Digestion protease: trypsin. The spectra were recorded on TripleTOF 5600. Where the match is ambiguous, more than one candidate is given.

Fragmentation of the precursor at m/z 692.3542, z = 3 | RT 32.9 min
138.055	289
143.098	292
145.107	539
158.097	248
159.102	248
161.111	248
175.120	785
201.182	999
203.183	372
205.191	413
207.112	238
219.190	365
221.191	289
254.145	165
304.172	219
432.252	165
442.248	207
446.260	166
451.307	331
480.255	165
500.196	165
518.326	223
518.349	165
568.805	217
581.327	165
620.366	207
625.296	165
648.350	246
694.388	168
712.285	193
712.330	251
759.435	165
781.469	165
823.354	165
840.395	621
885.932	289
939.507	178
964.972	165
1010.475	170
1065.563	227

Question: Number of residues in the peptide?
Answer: Residues: 16.

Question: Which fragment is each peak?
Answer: {"175.120": "y1", "625.296": "y5", "712.330": "y6", "840.395": "y7", "1010.475": "y9", "518.326": "b2", "446.260": "b5 2+", "1065.563": "b7", "568.805": "b8 2+", "823.354": "y7-NH3"}

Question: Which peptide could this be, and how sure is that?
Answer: (+304.21)-GRFPESSAVQSSSFER
Chance of being right: 0.99

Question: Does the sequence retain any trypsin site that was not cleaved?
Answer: Count: 1. Location: after R2.

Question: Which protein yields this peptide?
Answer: SAFB-like transcription modulator (SLTM, Q9NWH9), residues 777 to 792.